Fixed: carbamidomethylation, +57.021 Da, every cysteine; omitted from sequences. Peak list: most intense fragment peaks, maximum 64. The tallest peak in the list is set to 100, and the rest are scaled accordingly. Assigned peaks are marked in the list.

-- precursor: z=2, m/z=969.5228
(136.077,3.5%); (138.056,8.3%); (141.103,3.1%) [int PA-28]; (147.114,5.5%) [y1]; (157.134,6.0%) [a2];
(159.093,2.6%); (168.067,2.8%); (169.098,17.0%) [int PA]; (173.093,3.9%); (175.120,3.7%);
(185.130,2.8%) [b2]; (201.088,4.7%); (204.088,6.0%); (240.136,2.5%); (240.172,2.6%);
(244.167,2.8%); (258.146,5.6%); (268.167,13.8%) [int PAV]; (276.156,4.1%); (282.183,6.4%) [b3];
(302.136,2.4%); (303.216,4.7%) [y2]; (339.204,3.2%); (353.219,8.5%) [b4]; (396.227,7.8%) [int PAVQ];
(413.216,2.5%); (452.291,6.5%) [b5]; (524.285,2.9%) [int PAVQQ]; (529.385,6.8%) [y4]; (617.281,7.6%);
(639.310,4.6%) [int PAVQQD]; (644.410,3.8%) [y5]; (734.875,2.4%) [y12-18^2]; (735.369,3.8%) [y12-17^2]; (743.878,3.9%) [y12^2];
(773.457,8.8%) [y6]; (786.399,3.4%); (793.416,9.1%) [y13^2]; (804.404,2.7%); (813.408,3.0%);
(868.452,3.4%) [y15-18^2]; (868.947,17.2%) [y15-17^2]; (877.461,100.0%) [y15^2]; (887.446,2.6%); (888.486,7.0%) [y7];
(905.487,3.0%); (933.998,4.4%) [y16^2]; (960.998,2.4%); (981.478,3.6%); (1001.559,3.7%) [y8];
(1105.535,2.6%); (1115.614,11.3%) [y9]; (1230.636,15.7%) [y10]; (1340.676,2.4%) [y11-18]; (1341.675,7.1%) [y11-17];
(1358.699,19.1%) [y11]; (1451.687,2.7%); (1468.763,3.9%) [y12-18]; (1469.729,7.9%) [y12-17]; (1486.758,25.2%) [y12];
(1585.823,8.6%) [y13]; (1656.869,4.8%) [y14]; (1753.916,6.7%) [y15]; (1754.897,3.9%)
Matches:
#1 ALPAVQQDNLDEDLIRK (prob. 99%)
Formula: C83H140N24O29
Calculated mass: 1937.0218 Da
Explained intensity: 79%
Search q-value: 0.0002
Observed mass: 1937.031 Da
Order not fixed by the main ion series: none

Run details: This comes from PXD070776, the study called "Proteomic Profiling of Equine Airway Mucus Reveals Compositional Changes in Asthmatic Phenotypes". The sample material stems from Equus caballus. Alcian Blue precipitation of mucus from cell-free BALF, resolubilisation, dialysis, FASP with Lys-C/trypsin digestion, C18 StageTip desalting; nano-LC (PepMap C18, 50 cm) on Q Exactive HF, data-dependent top-15, label-free quantification. Digestion: trypsin. Instrument: Q Exactive HF (fragmentation by HCD).